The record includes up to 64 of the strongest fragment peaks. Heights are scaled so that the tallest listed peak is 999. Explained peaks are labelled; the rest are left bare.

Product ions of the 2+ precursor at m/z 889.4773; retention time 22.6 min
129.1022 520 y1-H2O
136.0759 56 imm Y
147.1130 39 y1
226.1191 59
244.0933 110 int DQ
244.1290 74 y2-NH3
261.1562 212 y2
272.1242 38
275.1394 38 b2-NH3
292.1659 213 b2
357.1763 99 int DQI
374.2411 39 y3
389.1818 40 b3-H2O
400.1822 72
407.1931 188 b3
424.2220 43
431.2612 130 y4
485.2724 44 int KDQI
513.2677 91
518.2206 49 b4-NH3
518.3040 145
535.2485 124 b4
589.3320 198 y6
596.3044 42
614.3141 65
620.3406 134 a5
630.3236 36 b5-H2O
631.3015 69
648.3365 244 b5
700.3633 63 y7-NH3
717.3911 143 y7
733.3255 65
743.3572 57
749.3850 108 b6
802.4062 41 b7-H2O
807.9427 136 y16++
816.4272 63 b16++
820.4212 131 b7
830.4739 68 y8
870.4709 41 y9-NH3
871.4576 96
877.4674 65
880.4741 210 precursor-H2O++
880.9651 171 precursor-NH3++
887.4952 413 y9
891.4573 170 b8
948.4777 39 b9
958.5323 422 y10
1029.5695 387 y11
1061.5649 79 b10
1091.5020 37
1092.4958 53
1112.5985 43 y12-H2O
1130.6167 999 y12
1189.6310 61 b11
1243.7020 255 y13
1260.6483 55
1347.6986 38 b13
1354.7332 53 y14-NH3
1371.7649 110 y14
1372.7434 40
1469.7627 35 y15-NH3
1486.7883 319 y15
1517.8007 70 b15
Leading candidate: YKDQITAAGLQASGINK (0.99)
Elemental formula: C77H128N22O26
Organism: Cellulophaga lytica

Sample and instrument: Organisms in this study: Cellulophaga lytica and Pseudosulfitobacter pseudonitzschiae. Cleaved with trypsin. The instrument in this experiment was Orbitrap Exploris 480; ions were fragmented by HCD.